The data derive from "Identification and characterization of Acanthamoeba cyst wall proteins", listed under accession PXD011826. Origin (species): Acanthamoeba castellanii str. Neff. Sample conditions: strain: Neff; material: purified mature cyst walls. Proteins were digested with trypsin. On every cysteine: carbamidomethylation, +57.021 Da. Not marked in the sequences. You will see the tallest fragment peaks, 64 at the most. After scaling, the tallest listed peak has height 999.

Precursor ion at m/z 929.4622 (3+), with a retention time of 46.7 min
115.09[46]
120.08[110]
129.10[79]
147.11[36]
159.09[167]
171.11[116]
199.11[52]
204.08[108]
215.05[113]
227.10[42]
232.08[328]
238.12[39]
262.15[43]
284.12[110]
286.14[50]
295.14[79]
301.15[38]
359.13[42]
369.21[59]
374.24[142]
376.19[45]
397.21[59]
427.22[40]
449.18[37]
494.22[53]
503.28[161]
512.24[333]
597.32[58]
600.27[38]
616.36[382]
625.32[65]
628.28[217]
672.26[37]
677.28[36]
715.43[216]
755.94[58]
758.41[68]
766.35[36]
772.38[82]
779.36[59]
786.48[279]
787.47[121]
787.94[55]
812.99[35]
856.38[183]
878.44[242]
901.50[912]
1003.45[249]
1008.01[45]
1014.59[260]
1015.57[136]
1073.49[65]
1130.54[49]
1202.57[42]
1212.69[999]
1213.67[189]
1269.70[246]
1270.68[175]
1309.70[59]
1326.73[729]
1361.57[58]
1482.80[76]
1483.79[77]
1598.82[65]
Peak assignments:
147.11  y1 +K
374.24  y3 +NL
503.28  y4 +E
616.36  y5 +L
715.43  y6 +V
786.48  y7 +A
901.50  y8 +D
1014.59  y9 +L
1212.69  y11 +PT
1269.70  y12 +G
1326.73  y13 +G
1482.80  y15 +GV
232.08  b2 +AC
628.28  b6
856.38  b8 +DL
1003.45  b9 +F
1361.57  b12 +WDG
129.10  y1-H2O
1309.70  y13-NH3
204.08  a2
171.11  int(GI)
199.11  int(PT)
227.10  int(PE)
284.12  int(PEG)
286.14  int(GID)
359.13  int(WDG)
369.21  int(GPTL)
376.19  int(DLF)
397.21  int(PEGI)
427.22  int(PTLD)
449.18  int(FWD)
512.24  int(PEGID)
597.32  int(PTLDAV)
625.32  int(PEGIDL)
120.08  Imm-F
159.09  Imm-W
1483.79  y15 M+1
Potential peptides: {"ACPEGIDLFWDGVGGPTLDAVLENLK": "very strong, 99%"}
PTMs: only the fixed ones
Formula: C125H192N30O40S
Theoretical neutral mass: 2785.3633 Da
Intensity explained: 78%
Bond coverage: 17 of 25
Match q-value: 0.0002
Protein's organism: Acanthamoeba castellanii
Neutral mass: 2785.365 Da